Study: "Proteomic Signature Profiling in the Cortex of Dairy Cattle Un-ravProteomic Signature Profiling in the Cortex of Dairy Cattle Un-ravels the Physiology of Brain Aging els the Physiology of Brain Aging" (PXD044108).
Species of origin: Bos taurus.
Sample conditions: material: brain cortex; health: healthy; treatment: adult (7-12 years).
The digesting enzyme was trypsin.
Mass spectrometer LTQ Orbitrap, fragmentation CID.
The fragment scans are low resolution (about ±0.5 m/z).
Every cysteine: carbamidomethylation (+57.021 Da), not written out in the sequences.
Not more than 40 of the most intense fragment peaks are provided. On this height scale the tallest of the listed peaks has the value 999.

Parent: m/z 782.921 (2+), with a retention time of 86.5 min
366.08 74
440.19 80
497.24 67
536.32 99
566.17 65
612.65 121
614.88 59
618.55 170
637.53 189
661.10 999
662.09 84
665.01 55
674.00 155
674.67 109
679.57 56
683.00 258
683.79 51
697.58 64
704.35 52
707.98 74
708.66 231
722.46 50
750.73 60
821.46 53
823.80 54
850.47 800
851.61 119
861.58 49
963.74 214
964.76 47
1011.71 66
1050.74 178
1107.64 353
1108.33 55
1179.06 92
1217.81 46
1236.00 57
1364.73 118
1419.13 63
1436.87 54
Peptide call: TVEGAGSIAAATGFGKK
Estimated probability: 99%
Modifications: none; Share of listed intensity explained: 60%; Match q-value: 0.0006; Protein match: Alpha-synuclein (SNCA, Q3T0G8); Residues: 81-97; Measured neutral mass: 1563.827 Da
Peaks accounted for: b(5)-H2O (440.19) | b(6)-H2O (497.24) | y(5) (536.32) | y(14)^2 (618.55) | y(6) (637.53) | y(15)-H2O^2 (674.00) | y(15)^2 (683.00) | b(8)-H2O (697.58) | y(7) (708.66) | y(9) (850.47) | y(9) iso1 (851.61) | y(10) (963.74) | y(10) iso1 (964.76) | b(12)-H2O (1011.71) | y(11) (1050.74) | y(12) (1107.64) | y(13) (1179.06) | y(14)-H2O (1217.81) | y(14) (1236.00) | y(15) (1364.73)